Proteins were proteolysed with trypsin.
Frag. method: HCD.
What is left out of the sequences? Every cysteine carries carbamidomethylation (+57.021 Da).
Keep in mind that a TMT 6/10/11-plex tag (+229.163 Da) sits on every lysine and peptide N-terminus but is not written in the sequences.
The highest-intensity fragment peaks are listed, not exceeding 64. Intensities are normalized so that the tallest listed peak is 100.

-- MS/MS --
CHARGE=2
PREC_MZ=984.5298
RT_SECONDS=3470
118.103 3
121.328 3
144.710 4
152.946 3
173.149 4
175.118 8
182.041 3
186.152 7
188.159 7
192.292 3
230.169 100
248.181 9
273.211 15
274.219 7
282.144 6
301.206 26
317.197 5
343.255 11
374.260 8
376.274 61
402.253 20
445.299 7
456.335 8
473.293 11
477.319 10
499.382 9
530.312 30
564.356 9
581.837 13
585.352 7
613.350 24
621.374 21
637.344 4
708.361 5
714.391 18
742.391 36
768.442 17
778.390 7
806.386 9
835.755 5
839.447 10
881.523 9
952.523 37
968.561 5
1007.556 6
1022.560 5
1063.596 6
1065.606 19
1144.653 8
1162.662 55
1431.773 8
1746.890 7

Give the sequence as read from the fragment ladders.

Precursor m/z 984.5298 at 2+ works out to 1967.045 Da neutral mass.

y ions: C-terminus first, starting mass water plus a proton (19.018):
y1 376.274: +357.256 = K(+229.16)
y2 477.319: +101.045 = T
y3 564.356: +87.037 = S
y4 621.374: +57.018 = G
y5 768.442: +147.068 = F
y6 881.523: +113.081 = L/I
y7 968.561: +87.038 = S
y8 1065.606: +97.045 = P
y9 1162.662: +97.056 = P
Difference between MH+ and the last y ion: 805.39 = a gap, not read here

b ladder (N-terminus first), start = proton (1.007):
b1 301.206: +300.199 = A with the terminal +229.16
b2 402.253: +101.047 = T
b3 473.293: +71.040 = A
b4 530.312: +57.019 = G
b6 806.386: +276.074 = a gap, perhaps E + M(+15.99)

Partial sequence: ATAG<gap 276.074>PPSLFGSTK. Any L could be I.

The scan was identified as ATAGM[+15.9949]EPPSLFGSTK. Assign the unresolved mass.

276.074 Da is M[+15.9949]E, whose residues add up to 276.078.
Total: 1967.044 Da calculated, 1967.045 Da from the precursor.

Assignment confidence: confident, 99%
Assigned peaks:
230.17 → cleaved tag
273.21 → a1
282.14 → internal PPS
301.21 → b1
374.26 → a2
376.27 → y1
402.25 → b2
445.30 → a3
473.29 → b3
477.32 → y2
530.31 → b4
564.36 → y3
581.84 → y9^2
613.35 → b5-CH4SO
621.37 → y4
637.34 → y10-H2O^2
742.39 → b6-CH4SO
768.44 → y5
778.39 → a6
806.39 → b6
839.45 → b7-CH4SO
881.52 → y6
952.52 → prec-CH4SO^2
968.56 → y7
1065.61 → y8
1144.65 → y9-H2O
1162.66 → y9